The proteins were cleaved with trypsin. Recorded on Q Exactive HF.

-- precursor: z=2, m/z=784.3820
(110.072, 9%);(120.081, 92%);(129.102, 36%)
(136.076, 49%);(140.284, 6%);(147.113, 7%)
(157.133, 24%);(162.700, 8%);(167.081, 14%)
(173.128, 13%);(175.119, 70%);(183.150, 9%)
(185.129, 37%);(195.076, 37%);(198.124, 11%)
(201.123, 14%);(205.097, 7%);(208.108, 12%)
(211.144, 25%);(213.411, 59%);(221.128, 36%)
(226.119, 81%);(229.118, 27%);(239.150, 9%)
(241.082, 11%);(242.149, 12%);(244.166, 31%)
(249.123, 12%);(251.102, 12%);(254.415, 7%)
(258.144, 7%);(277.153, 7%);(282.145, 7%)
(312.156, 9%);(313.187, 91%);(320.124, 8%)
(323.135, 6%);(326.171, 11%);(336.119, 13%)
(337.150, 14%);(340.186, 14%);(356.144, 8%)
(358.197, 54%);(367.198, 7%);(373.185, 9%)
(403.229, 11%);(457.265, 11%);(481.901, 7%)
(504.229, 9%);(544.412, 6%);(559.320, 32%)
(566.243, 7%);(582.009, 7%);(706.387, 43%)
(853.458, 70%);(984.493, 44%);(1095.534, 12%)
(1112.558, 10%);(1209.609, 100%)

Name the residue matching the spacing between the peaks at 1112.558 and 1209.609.
The spacing of 97.051 matches proline (P), whose residue mass is 97.053.

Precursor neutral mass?
A neutral mass of 1566.749 Da follows from (m/z − 1.00728) × 2.

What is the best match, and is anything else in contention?
ETQPQMFFGVLDR (0.99)

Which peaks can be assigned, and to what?
175.119	y1
403.229	y3
559.320	y5
706.387	y6
853.458	y7
984.493	y8
1112.558	y9
1209.609	y10
1095.534	y9-NH3
504.229	internal PQMF
120.081	imm(F)

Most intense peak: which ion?
m/z 1209.609 is labelled y10, which refers to the last 10 residues (PQMFFGVLDR), charge 1+.

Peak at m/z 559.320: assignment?
The annotation at m/z 559.320 is y5, which stands for the last 5 residues (GVLDR), charge 1+.

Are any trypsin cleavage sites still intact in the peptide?
Missed cleavages: none.

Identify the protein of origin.
Nucleolar protein 9 (NOP9, P47077), residues 46 to 58.